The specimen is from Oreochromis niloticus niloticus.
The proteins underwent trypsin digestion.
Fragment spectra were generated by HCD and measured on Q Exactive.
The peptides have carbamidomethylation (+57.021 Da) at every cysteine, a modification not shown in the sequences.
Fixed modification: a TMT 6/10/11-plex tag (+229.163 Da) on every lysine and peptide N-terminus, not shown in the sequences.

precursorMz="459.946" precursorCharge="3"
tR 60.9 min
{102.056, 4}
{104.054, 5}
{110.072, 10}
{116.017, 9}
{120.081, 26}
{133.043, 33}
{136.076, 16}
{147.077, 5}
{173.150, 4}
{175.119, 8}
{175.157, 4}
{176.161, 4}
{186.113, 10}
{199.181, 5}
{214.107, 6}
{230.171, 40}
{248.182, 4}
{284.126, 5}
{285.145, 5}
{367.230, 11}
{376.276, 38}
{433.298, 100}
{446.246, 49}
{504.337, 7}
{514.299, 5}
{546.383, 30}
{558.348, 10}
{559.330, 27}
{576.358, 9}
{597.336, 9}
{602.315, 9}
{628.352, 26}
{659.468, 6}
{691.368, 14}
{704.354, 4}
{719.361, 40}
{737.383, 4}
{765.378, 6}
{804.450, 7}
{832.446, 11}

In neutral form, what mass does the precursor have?
The value is 1376.816 Da, the product of (m/z − 1.00728) and 3.

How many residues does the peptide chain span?
It has 8 residues.

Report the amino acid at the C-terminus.
K, that is, lysine.

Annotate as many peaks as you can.
376.276: y1
433.298: y2
546.383: y3
659.468: y4
446.246: b2
559.330: b3
719.361: b4
832.446: b5
691.368: a4
804.450: a5
133.043: immonium C(cam)
230.171: whole tag

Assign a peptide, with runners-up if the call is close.
TDLCLLGK, confident, 99%